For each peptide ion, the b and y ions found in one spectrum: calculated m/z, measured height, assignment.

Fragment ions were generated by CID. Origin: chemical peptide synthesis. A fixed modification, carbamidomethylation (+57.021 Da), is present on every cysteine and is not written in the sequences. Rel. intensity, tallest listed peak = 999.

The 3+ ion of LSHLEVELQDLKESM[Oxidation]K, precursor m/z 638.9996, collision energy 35
<pre>
(338.182,161) (b3)
(376.205,226) (y6 2+)
(381.180,97) (y3)
(433.718,32) (y7 2+)
(451.266,97) (b4)
(461.256,32) (b8 2+)
(497.747,32) (y8 2+)
(510.223,129) (y4)
(525.285,32) (b9 2+)
(554.289,258) (y9 2+)
(580.309,193) (b5)
(582.798,97) (b10 2+)
(618.811,451) (y10 2+)
(668.345,290) (y11 2+)
(679.377,97) (b6)
(703.388,32) (b12 2+)
(732.866,805) (y12 2+)
(751.402,64) (y6)
(767.909,64) (b13 2+)
(789.408,999) (y13 2+)
(808.420,193) (b7)
(857.938,354) (y14 2+)
(866.429,129) (y7)
(884.943,32) (b15 2+)
(901.454,129) (y15 2+)
(921.504,64) (b8)
(994.487,32) (y8)
(1164.589,64) (b10)
</pre>

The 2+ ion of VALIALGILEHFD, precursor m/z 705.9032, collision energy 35
<pre>
(281.113,140) (y2)
(284.197,90) (b3)
(397.281,100) (b4)
(418.172,240) (y3)
(468.318,300) (b5)
(507.766,10) (y9 2+)
(547.215,360) (y4)
(564.308,20) (y10 2+)
(565.850,290) (b11 2+)
(581.402,460) (b6)
(620.850,70) (y11 2+)
(638.424,240) (b7)
(639.384,280) (b12 2+)
(656.369,30) (y12 2+)
(660.299,539) (y5)
(751.508,460) (b8)
(773.383,200) (y6)
(830.404,999) (y7)
(864.592,320) (b9)
(943.488,350) (y8)
(993.634,210) (b10)
(1014.525,350) (y9)
(1127.609,110) (y10)
(1130.693,390) (b11)
(1240.694,40) (y11)
</pre>

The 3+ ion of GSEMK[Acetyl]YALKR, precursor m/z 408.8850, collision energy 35
<pre>
(145.061,70) (b2)
(175.119,10) (y1)
(244.171,10) (y4 2+)
(274.103,20) (b3)
(303.214,10) (y2)
(325.703,40) (y5 2+)
(369.660,10) (b6 2+)
(416.298,10) (y3)
(476.276,599) (y7 2+)
(487.335,30) (y4)
(540.797,999) (y8 2+)
(575.249,20) (b5)
(584.313,20) (y9 2+)
(650.398,10) (y5)
</pre>

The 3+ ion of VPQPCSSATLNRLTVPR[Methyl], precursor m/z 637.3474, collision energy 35
<pre>
(325.187,20) (b3)
(435.269,10) (y7 2+)
(491.811,10) (y8 2+)
(542.335,20) (y9 2+)
(599.388,20) (y5)
(621.370,40) (y11 2+)
(664.886,40) (y12 2+)
(744.901,40) (y13 2+)
(793.428,999) (y14 2+)
(857.457,160) (y15 2+)
(905.983,20) (y16 2+)
</pre>

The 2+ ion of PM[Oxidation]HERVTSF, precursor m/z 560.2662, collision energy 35
<pre>
(166.086,50) (y1)
(245.095,260) (b2)
(253.118,190) (y2)
(334.153,80) (b5 2+)
(354.166,50) (y3)
(369.693,30) (y6 2+)
(382.154,60) (b3)
(383.687,110) (b6 2+)
(434.211,629) (b7 2+)
(438.222,420) (y7 2+)
(453.234,40) (y4)
(477.727,999) (b8 2+)
(511.197,300) (b4)
(609.336,240) (y5)
(667.298,80) (b5)
(738.378,240) (y6)
(766.366,190) (b6)
(867.414,130) (b7)
(875.437,719) (y7)
(954.446,40) (b8)
(1022.472,20) (y8)
</pre>

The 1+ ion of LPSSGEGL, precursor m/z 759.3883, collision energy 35
<pre>
(298.176,80) (b3)
(375.187,30) (y4)
(385.208,140) (b4)
(442.230,90) (b5)
(462.219,100) (y5)
(549.251,160) (y6)
(571.272,999) (b6)
(628.294,360) (b7)
(646.304,929) (y7)
</pre>

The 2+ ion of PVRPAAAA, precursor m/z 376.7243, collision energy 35
<pre>
(161.092,80) (y2)
(197.128,20) (b2)
(261.163,10) (b5 2+)
(296.682,80) (b6 2+)
(332.200,999) (b7 2+)
(353.230,80) (b3)
(400.219,60) (y5)
(521.319,30) (b5)
(556.320,100) (y6)
(592.357,200) (b6)
(655.389,20) (y7)
(663.394,190) (b7)
</pre>